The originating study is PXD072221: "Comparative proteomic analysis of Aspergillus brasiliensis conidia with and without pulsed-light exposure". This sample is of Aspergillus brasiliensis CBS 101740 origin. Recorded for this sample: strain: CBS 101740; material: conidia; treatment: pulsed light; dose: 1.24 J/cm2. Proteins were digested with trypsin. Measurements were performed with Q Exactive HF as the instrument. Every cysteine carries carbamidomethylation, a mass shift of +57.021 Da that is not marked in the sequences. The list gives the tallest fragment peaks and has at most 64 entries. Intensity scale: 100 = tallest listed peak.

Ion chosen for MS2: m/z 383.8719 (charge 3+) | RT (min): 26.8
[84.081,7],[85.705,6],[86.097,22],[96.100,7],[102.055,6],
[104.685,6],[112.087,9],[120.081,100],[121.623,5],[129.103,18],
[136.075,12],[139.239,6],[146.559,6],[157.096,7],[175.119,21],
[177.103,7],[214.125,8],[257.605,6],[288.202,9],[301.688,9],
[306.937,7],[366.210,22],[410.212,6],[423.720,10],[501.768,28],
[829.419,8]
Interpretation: FGVDEGTLRR
Certainty: high
Monoisotopic mass: 1148.5938 Da; Mass error: +0.0 ppm; Intensity explained: 75%; Backbone bonds with an ion: 5 of 9; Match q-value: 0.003; Protein: Aldolase (ASPBRDRAFT_134899, A0A1L9U838); Taxon: Aspergillus brasiliensis
Ion assignments: imm L/I at 86.097; imm E at 102.055; imm R-17 at 112.087; imm F at 120.081; internal-GV-28 at 129.103; internal-GV at 157.096; y1 at 175.119; a2 at 177.103; y5(2+) at 301.688; y6(2+) at 366.210; y7(2+) at 423.720; y9(2+) at 501.768; y7-17 at 829.419